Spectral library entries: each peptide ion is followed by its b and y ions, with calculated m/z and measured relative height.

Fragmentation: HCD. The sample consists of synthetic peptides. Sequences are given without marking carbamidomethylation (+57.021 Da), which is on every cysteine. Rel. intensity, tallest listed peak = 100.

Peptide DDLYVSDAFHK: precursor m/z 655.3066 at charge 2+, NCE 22
    147.113:8 "y1"
    231.061:14 "b2"
    284.172:9 "y2"
    344.145:86 "b3"
    402.206:1 "y7^2+"
    431.240:5 "y3"
    483.738:23 "y8^2+"
    502.277:11 "y4"
    507.209:54 "b4"
    540.280:49 "y9^2+"
    597.793:10 "y10^2+"
    606.277:25 "b5"
    617.304:13 "y5"
    693.309:4 "b6"
    704.336:99 "y6"
    803.405:100 "y7"
    808.336:2 "b7"
    879.373:3 "b8"
    966.468:63 "y8"
    1026.442:2 "b9"
    1079.552:4 "y9"
    1163.500:7 "b10"

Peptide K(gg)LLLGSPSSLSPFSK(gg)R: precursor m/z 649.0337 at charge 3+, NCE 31
    175.119:3 "y1"
    356.229:4 "b2"
    374.709:40 "y5^2+"
    412.255:2 "b7^2+"
    417.257:1 "y2"
    418.225:13 "y6^2+"
    455.771:1 "b8^2+"
    469.313:9 "b3"
    499.287:1 "b9^2+"
    504.289:11 "y3"
    582.397:8 "b4"
    599.346:3 "b11^2+"
    610.325:7 "y10^2+"
    639.419:3 "b5"
    651.357:15 "y4"
    682.352:1 "y12^2+"
    726.451:22 "b6"
    738.894:2 "y13^2+"
    748.410:100 "y5"
    795.436:2 "y14^2+"
    835.442:46 "y6"
    910.536:3 "b8"
    948.526:7 "y7"
    997.568:14 "b9"
    1035.558:5 "y8"
    1110.652:3 "b10"
    1122.590:3 "y9"
    1197.684:4 "b11"
    1219.643:2 "y10"

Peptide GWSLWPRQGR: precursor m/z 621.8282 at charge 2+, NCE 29
    175.119:50 "y1"
    244.108:59 "b2"
    307.180:18 "y5^2+"
    331.140:100 "b3"
    360.199:14 "y3"
    400.220:23 "y6^2+"
    444.224:23 "b4"
    500.278:64 "y8^2+"
    799.432:14 "y6"

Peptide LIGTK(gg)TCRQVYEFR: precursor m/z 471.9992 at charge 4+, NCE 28
    175.119:7 "y1"
    227.175:26 "b2"
    284.197:2 "b3"
    307.650:5 "y4^2+"
    322.187:39 "y2"
    357.184:2 "y5^2+"
    385.245:1 "b4"
    391.545:1 "b9^3+"
    444.734:1 "b7^2+"
    451.230:38 "y3"
    499.264:11 "y7^2+"
    500.917:17 "y10^3+"
    522.785:3 "b8^2+"
    534.600:51 "y11^3+"
    553.607:87 "y12^3+"
    579.280:37 "y8^2+"
    586.814:5 "b9^2+"
    591.302:53 "y13^3+"
    614.293:63 "y4"
    629.803:100 "y9^2+"
    636.348:5 "b10^2+"
    713.362:11 "y5"
    750.872:38 "y10^2+"
    801.396:14 "y11^2+"
    829.907:28 "y12^2+"
    841.420:4 "y6"

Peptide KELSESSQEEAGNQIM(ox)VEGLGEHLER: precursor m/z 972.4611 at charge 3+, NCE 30
    175.119:19 "y1"
    258.145:8 "b2"
    277.656:2 "y4^2+"
    304.162:23 "y2"
    370.688:5 "y6^2+"
    371.229:16 "b3"
    417.246:18 "y3"
    455.741:17 "y8^2+"
    458.261:9 "b4"
    520.262:10 "y9^2+"
    554.305:31 "y4"
    569.796:9 "y10^2+"
    574.259:10 "b10^2+"
    587.304:16 "b5"
    609.778:4 "b11^2+"
    638.289:2 "b12^2+"
    643.314:16 "y11^2+"
    674.336:16 "b6"
    683.347:13 "y5"
    695.310:13 "b13^2+"
    699.856:16 "y12^2+"
    740.369:62 "y6"
    759.339:66 "b14^2+"
    761.368:9 "b7"
    815.881:19 "b15^2+"
    820.907:4 "y14^2+"
    849.417:12 "y15^2+"
    853.453:21 "y7"
    884.936:14 "y16^2+"
    889.426:23 "b8"
    910.474:100 "y8"
    949.457:4 "y17^2+"
    1013.979:4 "y18^2+"
    1018.469:24 "b9"
    1039.517:95 "y9"
    1078.008:3 "y19^2+"
    1121.524:5 "y20^2+"
    1138.585:70 "y10"
    1147.511:29 "b10"
    1165.040:11 "y21^2+"
    1218.548:31 "b11"
    1250.069:4 "b23^2+"
    1273.077:4 "y23^2+"
    1275.570:14 "b12"
    1285.620:68 "y11"
    1329.619:4 "y24^2+"
    1389.613:18 "b13"
    1394.141:4 "y25^2+"
    1398.705:18 "y12"
    1517.671:14 "b14"

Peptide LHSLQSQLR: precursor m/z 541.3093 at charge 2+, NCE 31
    175.119:5 "y1"
    251.150:63 "b2"
    252.150:6 "y4^2+"
    290.166:4 "b5^2+"
    338.182:9 "b3"
    484.767:49 "y8^2+"
    503.294:6 "y4"
    631.352:9 "y5"
    744.436:17 "y6"
    831.468:100 "y7"
    968.527:5 "y8"

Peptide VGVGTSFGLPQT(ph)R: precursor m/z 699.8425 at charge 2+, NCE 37
    157.097:61 "b2"
    175.119:96 "y1"
    256.166:17 "b3"
    313.187:19 "b4"
    581.244:100 "y4"
    751.350:57 "y6"
    818.441:24 "b9"
    898.418:22 "y7"
    985.450:23 "y8"
    1143.519:25 "y10"

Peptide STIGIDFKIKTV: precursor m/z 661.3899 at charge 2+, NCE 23
    189.087:21 "b2"
    219.134:52 "y2"
    302.171:6 "b3"
    347.229:32 "y3"
    359.193:30 "b4"
    460.313:8 "y4"
    472.277:18 "b5"
    510.808:21 "y9^2+"
    552.327:20 "b10^2+"
    567.350:100 "y10^2+"
    587.304:13 "b6"
    588.408:7 "y5"
    602.850:79 "b11^2+"
    617.874:7 "y11^2+"
    735.476:28 "y6"
    850.503:65 "y7"
    862.467:9 "b8"
    963.587:17 "y8"
    975.551:50 "b9"
    1020.609:77 "y9"
    1103.646:53 "b10"
    1133.693:18 "y10"

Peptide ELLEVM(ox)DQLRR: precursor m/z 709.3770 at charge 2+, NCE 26
    175.119:39 "y1"
    243.134:32 "b2"
    356.218:5 "b3"
    467.250:37 "y7^2+"
    485.261:18 "b4"
    531.772:5 "y8^2+"
    572.363:100 "y4"
    584.329:5 "b5"
    588.314:8 "y9^2+"
    644.856:26 "y10^2+"
    846.391:24 "b7"
    1243.635:13 "b10"

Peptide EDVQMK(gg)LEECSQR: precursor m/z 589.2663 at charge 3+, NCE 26
    175.119:11 "y1"
    245.077:30 "b2"
    275.624:11 "y4^2+"
    303.178:6 "y2"
    340.145:4 "y5^2+"
    344.145:10 "b3"
    390.210:28 "y3"
    404.666:5 "y6^2+"
    461.208:14 "y7^2+"
    472.204:6 "b4"
    550.240:58 "y4"
    582.277:66 "y8^2+"
    603.244:6 "b5"
    647.798:88 "y9^2+"
    679.283:100 "y5"
    711.827:27 "y10^2+"
    761.361:32 "y11^2+"
    808.325:81 "y6"
    818.875:6 "y12^2+"
    845.382:7 "b6"
    921.409:40 "y7"
    958.466:3 "b7"
    1163.547:6 "y8"

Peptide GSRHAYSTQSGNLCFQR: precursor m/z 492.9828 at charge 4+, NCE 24
    145.061:2 "b2"
    175.119:10 "y1"
    225.627:6 "y3^2+"
    303.178:13 "y2"
    305.642:11 "y4^2+"
    336.664:2 "b6^2+"
    359.169:3 "b10^3+"
    362.184:12 "y5^2+"
    380.180:4 "b7^2+"
    416.190:3 "b12^3+"
    419.205:5 "y6^2+"
    430.704:6 "b8^2+"
    438.221:2 "b4"
    447.716:3 "y7^2+"
    450.246:81 "y3"
    453.885:27 "b13^3+"
    494.733:34 "b9^2+"
    509.258:3 "b5"
    538.249:22 "b10^2+"
    566.760:25 "b11^2+"
    610.277:80 "y4"
    623.782:100 "b12^2+"
    680.324:40 "b13^2+"
    723.361:17 "y5"
    759.353:2 "b7"
    760.339:5 "b14^2+"
    837.404:6 "y6"
    860.401:2 "b8"
    981.457:1 "y8"

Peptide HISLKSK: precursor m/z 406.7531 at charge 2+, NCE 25
    147.113:35 "y1"
    234.145:28 "y2"
    251.150:71 "b2"
    333.700:5 "b6^2+"
    338.182:7 "b3"
    338.224:1 "y6^2+"
    362.240:7 "y3"
    451.266:11 "b4"
    475.324:3 "y4"
    562.356:100 "y5"
    579.361:17 "b5"
    666.393:9 "b6"
    675.440:47 "y6"